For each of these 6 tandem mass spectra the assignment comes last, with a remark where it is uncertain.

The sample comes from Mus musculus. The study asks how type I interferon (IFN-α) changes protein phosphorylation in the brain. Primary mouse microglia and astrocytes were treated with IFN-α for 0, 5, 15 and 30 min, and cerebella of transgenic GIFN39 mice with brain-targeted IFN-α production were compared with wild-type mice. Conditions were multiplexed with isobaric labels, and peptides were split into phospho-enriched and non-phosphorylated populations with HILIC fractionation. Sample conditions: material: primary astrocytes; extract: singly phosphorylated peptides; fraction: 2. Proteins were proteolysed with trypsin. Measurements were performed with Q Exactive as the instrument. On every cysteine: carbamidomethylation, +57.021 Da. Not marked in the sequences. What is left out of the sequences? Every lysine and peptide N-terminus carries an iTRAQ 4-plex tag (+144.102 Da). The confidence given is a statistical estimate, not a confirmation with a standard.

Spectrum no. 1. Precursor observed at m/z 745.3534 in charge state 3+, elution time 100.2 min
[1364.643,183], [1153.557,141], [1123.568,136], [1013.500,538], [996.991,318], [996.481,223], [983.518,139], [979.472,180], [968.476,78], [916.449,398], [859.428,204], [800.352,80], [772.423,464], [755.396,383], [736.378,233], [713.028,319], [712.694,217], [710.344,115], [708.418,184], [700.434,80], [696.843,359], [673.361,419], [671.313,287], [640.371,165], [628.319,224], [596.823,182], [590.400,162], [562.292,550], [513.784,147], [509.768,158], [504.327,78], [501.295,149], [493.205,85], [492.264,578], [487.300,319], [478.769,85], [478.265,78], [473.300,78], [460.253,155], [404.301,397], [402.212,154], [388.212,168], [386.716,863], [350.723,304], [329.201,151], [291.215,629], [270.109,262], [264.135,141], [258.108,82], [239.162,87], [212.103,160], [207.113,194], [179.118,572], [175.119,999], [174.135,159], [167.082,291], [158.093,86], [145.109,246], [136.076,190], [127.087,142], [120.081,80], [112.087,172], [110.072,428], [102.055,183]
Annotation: 175.119 = y1 +R, 487.300 = y4 +QAI, 673.361 = y6 +GE, 859.428 = y8 +DA, 916.449 = y9 +G, 1013.500 = y10 +P, 388.212 = b2 +GW, 501.295 = b3 +L, 329.201 = b4++ +R, 772.423 = b5 +D, 386.716 = b5++, 983.518 = b7 +PN, 492.264 = b7++, 158.093 = y1-NH3, 996.481 = y10-NH3, 1153.557 = y12-H3PO4, 640.371 = b4-NH3, 755.396 = b5-NH3, 1123.568 = b9-H3PO4, 562.292 = b9-H3PO4++, 696.843 = b12-H3PO4++, 174.135 = a1, 473.300 = a3, 712.694 = precursor-H3PO4+++, 212.103 = internal PN, 258.108 = internal EQ, 270.109 = internal PGD, 102.055 = Imm-E, 112.087 = Imm-R-NH3, 145.109 = tag ion, 713.028 = precursor-H3PO4+++ 13C
Top candidate: GWLRDPNAS(+79.97)PGDAGEQAIR - very strong
Calculated mass: 2233.0399 Da; Mass error: -0.7 ppm; Protein's organism: Mus musculus; Observed mass: 2233.038 Da

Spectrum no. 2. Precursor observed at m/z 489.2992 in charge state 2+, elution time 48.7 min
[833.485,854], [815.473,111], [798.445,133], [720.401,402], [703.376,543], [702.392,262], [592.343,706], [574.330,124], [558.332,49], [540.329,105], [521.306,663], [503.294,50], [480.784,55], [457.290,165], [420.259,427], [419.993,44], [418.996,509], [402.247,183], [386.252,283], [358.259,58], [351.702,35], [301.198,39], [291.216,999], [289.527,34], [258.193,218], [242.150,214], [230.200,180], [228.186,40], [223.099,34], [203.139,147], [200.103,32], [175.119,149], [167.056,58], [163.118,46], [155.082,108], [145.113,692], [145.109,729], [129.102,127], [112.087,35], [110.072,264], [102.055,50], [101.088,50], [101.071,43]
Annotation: 291.216 = y1 +K, 420.259 = y2 +E, 521.306 = y3 +T, 592.343 = y4 +A, 720.401 = y6 +GA, 258.193 = b1 +L, 386.252 = b3 +GA, 457.290 = b4 +A, 402.247 = y2-H2O, 503.294 = y3-H2O, 574.330 = y4-H2O, 702.392 = y6-H2O, 703.376 = y6-NH3, 351.702 = y6-H2O++, 540.329 = b5-H2O, 230.200 = a1, 358.259 = a3, 480.784 = precursor-NH3++, 200.103 = internal GAA, 102.055 = Imm-E, 145.109 = tag ion
Top candidate: LGAATEK - moderate / LGATAEK - very weak
Observed mass: 976.584 Da

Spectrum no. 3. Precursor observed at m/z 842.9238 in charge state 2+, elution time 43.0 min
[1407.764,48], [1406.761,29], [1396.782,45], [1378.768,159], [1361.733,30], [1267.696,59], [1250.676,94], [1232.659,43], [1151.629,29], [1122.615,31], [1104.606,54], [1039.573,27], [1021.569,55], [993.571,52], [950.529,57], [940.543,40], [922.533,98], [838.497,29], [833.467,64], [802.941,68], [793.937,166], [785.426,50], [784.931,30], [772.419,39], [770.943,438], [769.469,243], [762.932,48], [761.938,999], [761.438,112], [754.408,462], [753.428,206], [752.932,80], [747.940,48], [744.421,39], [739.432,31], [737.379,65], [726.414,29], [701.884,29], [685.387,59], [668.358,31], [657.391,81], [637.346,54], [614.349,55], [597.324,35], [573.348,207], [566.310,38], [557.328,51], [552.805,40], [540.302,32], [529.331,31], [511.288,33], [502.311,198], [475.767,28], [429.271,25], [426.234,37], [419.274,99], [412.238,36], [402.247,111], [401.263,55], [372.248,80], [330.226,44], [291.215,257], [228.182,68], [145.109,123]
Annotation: 291.215 = y1 +K, 419.274 = y2 +Q, 566.310 = y3 +M(+15.99), 637.346 = y4 +A, 833.467 = y6 +PV, 372.248 = b2 +AR, 429.271 = b3 +G, 557.328 = b4 +Q, 614.349 = b5 +G, 685.387 = b6 +A, 401.263 = y2-H2O, 402.247 = y2-NH3, 502.311 = y3-CH4SO, 573.348 = y4-CH4SO, 769.469 = y6-CH4SO, 540.302 = b4-NH3, 597.324 = b5-NH3, 668.358 = b6-NH3, 754.408 = b7-H3PO4, 426.234 = b8-H3PO4++, 950.529 = b9-H3PO4, 475.767 = b9-H3PO4++, 1021.569 = b10-H3PO4, 511.288 = b10-H3PO4++, 529.331 = a4, 657.391 = a6, 793.937 = precursor-H3PO4++, 145.109 = tag ion
Top candidate: ARGQGAS(+79.97)PVAM(+15.99)QK - very strong
Calculated mass: 1683.8371 Da; Mass error: -2.4 ppm; Protein's organism: Mus musculus; Observed mass: 1683.833 Da

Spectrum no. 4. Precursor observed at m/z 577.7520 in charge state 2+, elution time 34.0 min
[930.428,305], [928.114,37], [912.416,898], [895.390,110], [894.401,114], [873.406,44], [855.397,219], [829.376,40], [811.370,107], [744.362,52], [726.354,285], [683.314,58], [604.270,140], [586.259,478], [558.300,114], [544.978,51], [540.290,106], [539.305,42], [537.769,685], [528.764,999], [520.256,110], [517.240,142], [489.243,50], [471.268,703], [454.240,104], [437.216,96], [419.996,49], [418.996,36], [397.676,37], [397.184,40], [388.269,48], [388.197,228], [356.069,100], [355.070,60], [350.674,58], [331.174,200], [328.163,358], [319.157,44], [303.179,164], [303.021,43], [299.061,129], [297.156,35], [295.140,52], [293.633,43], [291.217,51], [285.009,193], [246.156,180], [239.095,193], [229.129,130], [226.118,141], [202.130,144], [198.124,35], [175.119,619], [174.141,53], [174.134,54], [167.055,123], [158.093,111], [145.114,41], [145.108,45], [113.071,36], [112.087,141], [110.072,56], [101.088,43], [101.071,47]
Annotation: 175.119 = y1 +R, 246.156 = y2 +A, 471.268 = y4 +PQ, 202.130 = b1 +G, 331.174 = b2 +E, 388.197 = b3 +G, 517.240 = b4 +E, 158.093 = y1-NH3, 229.129 = y2-NH3, 454.240 = y4-NH3, 540.290 = y5-H3PO4, 726.354 = y7-H3PO4, 855.397 = y8-H3PO4, 586.259 = b5-H3PO4, 683.314 = b6-H3PO4, 811.370 = b7-H3PO4, 174.134 = a1, 303.179 = a2, 489.243 = a4, 528.764 = precursor-H3PO4++, 198.124 = internal PQ-CO, 226.118 = internal PQ, 297.156 = internal PQA, 101.071 = Imm-Q, 112.087 = Imm-R-NH3, 145.108 = tag ion
Top candidate: GEGES(+79.97)PQAR - very strong
Calculated mass: 1153.4887 Da; Mass error: +0.7 ppm; Protein's organism: Mus musculus; Observed mass: 1153.489 Da

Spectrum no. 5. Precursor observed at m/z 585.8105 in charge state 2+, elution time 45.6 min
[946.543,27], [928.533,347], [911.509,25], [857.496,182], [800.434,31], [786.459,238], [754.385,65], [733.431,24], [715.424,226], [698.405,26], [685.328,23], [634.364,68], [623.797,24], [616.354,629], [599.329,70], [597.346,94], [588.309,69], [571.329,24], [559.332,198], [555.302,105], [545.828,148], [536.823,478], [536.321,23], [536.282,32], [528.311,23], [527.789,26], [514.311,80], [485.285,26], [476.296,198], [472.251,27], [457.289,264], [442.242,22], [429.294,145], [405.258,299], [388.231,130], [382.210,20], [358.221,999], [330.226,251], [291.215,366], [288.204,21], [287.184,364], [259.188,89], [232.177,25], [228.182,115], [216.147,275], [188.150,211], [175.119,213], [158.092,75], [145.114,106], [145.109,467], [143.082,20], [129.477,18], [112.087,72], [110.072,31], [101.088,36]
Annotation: 291.215 = y1 +K, 405.258 = y2 +N, 476.296 = y3 +A, 216.147 = b1 +A, 287.184 = b2 +A, 358.221 = b3 +A, 457.289 = b4 +V, 514.311 = b5 +G, 388.231 = y2-NH3, 559.332 = y4-H3PO4, 616.354 = y5-H3PO4, 715.424 = y6-H3PO4, 786.459 = y7-H3PO4, 857.496 = y8-H3PO4, 597.346 = b6-H3PO4, 188.150 = a1, 259.188 = a2, 330.226 = a3, 429.294 = a4, 536.823 = precursor-H3PO4++, 143.082 = internal AA, 145.109 = tag ion
Top candidate: AAAVGT(+79.97)ANK - very strong
Calculated mass: 1169.6049 Da; Mass error: +1.3 ppm; Protein's organism: Mus musculus; Observed mass: 1169.606 Da

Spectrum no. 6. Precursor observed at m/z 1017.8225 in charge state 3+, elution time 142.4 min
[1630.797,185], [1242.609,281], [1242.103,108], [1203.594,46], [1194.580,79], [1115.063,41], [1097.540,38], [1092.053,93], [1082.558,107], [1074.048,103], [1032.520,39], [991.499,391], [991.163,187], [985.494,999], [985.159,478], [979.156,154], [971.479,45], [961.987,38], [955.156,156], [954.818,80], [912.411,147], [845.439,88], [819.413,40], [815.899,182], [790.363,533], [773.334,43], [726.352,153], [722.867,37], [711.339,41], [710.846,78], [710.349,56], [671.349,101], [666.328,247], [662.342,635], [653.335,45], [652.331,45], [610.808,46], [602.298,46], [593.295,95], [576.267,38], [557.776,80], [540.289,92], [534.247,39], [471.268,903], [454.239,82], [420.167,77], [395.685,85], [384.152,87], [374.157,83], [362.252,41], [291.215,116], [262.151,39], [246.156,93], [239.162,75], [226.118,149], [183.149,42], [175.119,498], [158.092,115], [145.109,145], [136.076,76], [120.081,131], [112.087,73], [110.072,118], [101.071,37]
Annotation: 175.119 = y1 +R, 246.156 = y2 +A, 471.268 = y4 +PQ, 420.167 = b2 +CD, 576.267 = b3 +R, 790.363 = b5 +VD, 395.685 = b5++, 1203.594 = b9, 602.298 = b9++, 666.328 = b10++ +Q, 722.867 = b11++ +L, 1630.797 = b13 +AD, 815.899 = b13++, 158.092 = y1-NH3, 454.239 = y4-NH3, 540.289 = y5-H3PO4, 726.352 = y7-H3PO4, 912.411 = y9-H3PO4, 662.342 = y13-H3PO4++, 961.987 = y19-H3PO4++, 1082.558 = y21-H3PO4++, 773.334 = b5-NH3, 557.776 = b8-H2O++, 593.295 = b9-H2O++, 1242.103 = b22-H3PO4++, 985.159 = precursor-H3PO4+++, 226.118 = internal PQ, 101.071 = Imm-Q, 112.087 = Imm-R-NH3, 145.109 = tag ion, 985.494 = precursor-H3PO4+++ 13C, 1242.609 = b22-H3PO4++ 13C
Top candidate: CDRVDQLTAQLADLAARGEGES(+79.97)PQAR - very strong
Calculated mass: 3050.4363 Da; Mass error: +3.1 ppm; Protein's organism: Mus musculus; Observed mass: 3050.446 Da